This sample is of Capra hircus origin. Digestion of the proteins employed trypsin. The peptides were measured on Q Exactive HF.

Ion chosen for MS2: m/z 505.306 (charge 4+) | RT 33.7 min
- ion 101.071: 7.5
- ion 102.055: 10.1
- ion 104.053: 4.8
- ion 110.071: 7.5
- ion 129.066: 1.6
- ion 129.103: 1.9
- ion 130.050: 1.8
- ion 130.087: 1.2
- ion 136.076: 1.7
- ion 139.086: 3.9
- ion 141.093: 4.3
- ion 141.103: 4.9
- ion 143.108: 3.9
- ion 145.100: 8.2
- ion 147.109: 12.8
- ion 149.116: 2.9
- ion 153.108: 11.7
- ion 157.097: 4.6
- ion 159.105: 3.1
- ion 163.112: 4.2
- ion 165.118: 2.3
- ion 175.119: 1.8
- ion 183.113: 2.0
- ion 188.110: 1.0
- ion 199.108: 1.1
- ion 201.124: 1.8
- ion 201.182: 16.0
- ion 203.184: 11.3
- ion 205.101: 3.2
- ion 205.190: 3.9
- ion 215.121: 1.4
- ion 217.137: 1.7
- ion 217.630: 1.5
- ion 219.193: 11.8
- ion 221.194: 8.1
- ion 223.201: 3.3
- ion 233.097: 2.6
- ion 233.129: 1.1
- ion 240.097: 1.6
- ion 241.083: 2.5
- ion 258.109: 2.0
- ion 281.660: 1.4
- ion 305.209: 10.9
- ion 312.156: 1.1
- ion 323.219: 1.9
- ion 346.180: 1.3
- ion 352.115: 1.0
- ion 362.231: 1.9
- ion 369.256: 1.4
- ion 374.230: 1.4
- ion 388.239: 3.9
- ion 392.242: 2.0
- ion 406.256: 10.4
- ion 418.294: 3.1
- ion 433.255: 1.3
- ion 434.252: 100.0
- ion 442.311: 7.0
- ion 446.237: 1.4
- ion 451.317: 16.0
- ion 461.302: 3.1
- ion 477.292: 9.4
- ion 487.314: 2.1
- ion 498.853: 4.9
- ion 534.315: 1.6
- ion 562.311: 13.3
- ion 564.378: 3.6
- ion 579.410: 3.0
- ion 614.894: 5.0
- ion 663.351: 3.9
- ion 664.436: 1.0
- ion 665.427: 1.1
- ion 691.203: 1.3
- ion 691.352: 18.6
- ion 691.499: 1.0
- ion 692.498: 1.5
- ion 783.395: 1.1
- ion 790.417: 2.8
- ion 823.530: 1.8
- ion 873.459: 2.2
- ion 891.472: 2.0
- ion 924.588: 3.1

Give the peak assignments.
451.317  y1
442.311  y2²⁺
498.853  y3²⁺
564.378  y4²⁺
614.894  y5²⁺
664.436  y6²⁺
434.252  b1
562.311  b2
691.352  b3
790.417  b4
891.472  b5
873.459  b5-H2O
406.256  a1
534.315  a2
663.351  a3
183.113  int(VT-H2O)
201.124  int(VT)
205.101  int(TM-CO)
233.097  int(TM)
240.097  int(QE-H2O)
258.109  int(QE)
346.180  int(TML)
101.071  imm Q
102.055  imm E
104.053  imm M
305.209  tag ion

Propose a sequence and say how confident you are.
(+304.21)-EQEVTMLK(+304.21)K(+304.21) [0.99]

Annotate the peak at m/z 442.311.
The peak at m/z 442.311 is assigned to y2²⁺, which represents the last 2 residues (KK), charge 2+.